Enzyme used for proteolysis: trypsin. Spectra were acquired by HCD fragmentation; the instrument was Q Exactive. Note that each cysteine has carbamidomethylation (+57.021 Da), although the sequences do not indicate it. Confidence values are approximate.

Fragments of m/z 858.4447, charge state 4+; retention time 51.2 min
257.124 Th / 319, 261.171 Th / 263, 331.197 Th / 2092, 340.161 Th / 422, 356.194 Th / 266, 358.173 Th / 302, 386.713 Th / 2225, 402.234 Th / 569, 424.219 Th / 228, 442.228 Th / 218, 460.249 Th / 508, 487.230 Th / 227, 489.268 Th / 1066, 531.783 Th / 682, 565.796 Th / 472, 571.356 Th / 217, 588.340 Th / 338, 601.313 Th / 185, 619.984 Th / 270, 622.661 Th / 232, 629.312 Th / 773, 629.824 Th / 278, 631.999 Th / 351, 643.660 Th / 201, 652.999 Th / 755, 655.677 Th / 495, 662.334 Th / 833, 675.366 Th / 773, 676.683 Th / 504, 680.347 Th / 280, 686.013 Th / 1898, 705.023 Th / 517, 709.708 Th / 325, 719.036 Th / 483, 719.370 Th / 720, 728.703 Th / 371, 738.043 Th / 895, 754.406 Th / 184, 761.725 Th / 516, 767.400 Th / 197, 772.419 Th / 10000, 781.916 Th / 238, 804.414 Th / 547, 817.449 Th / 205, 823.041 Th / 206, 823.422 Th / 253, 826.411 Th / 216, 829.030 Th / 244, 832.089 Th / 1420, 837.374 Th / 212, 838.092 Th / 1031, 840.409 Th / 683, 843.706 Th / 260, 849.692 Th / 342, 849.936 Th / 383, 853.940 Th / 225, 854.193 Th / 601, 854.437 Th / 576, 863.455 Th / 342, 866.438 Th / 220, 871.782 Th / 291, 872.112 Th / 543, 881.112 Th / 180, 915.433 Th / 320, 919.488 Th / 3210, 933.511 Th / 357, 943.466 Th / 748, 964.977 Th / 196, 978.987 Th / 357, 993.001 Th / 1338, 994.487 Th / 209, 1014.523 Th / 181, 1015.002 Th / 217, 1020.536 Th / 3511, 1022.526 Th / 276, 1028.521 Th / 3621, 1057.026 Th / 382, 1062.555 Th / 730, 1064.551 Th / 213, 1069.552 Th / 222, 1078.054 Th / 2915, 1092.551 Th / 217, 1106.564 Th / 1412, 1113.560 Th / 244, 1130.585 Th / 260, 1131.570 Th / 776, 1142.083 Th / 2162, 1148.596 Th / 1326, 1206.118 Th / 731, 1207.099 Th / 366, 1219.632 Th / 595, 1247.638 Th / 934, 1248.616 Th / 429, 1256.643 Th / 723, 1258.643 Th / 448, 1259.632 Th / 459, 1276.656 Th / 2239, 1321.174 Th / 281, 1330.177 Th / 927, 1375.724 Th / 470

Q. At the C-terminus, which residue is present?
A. That is lysine (K).

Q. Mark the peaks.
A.
331.197 y3 +PSK
402.234 y4 +A
489.268 y5 +S
588.340 y6 +V
675.366 y7 +S
772.419 y8 +P
386.713 y8^2
919.488 y9 +F
460.249 y9^2
1020.536 y10 +T
1148.596 y11 +Q
1219.632 y12 +A
1276.656 y13 +G
1375.724 y14 +V
933.511 b9
1062.555 b10 +E
531.783 b10^2
781.916 b14^2
863.455 b15^2 +Y
943.466 b16^2 +C
629.312 b16^3
993.001 b17^2 +V
662.334 b17^3
1028.521 b18^2 +A
686.013 b18^3
1078.054 b19^2 +V
719.036 b19^3
1106.564 b20^2 +G
738.043 b20^3
1142.083 b21^2 +A
761.725 b21^3
1206.118 b22^2 +Q
804.414 b22^3
1256.643 b23^2 +T
838.092 b23^3
1330.177 b24^2 +F
754.406 y8-H2O
1130.585 y11-H2O
1131.570 y11-NH3
565.796 y11-H2O^2
601.313 y12-H2O^2
1258.643 y13-H2O
1259.632 y13-NH3
629.824 y13-H2O^2
854.437 b15-H2O^2
1069.552 b19-NH3^2
1247.638 b23-H2O^2
1321.174 b24-H2O^2
853.940 prec-H2O^4
854.193 prec-NH3^4
257.124 int GAQ
356.194 int VGAQ
358.173 int GAQT
442.228 int PSVSA
719.370 b19^3 13C

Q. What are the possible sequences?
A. LLSKEGPAHEPKFQYCVAVGAQTFPSVSAPSK (high, 99%)

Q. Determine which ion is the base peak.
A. It is y8 at m/z 772.419: the last 8 residues (PSVSAPSK), charge 1+.